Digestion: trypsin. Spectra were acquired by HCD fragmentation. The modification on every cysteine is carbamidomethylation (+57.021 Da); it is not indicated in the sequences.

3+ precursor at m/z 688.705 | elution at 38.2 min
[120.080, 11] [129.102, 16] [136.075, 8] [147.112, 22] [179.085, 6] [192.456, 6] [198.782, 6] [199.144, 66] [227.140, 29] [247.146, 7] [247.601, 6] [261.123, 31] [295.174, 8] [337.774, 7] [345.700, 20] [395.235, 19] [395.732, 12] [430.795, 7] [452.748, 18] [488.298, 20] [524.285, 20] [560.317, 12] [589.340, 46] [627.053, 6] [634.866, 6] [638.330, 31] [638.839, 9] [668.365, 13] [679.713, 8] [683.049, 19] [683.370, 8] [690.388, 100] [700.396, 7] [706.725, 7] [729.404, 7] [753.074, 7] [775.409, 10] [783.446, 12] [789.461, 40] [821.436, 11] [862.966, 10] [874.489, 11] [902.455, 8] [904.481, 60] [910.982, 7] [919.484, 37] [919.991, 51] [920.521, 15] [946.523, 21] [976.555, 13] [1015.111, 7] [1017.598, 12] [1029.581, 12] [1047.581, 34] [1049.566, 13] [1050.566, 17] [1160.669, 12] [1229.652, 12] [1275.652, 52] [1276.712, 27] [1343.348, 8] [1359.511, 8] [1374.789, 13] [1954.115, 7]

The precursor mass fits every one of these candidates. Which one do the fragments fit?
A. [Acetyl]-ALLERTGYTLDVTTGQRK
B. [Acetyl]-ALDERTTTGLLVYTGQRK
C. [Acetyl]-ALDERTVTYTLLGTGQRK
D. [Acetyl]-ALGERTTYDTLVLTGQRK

Best fit: A
b and y ions matched to peaks: 17 for A, 6 for B, 6 for C and 6 for D.

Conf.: 0.99
Identified fragments: y1 147.112; y4 488.298; y5 589.340; y5++ 295.174; y6 690.388; y6++ 345.700; y7 789.461; y7++ 395.235; y8 904.481; y8++ 452.748; y15++ 862.966; y16++ 919.484; b2 227.140; b7 783.446; b9++ 524.285; b11 1275.652; b11++ 638.330; y1-H2O 129.102; y16-NH3++ 910.982; a2 199.144; Imm-Y 136.075; y16++ 13C 919.991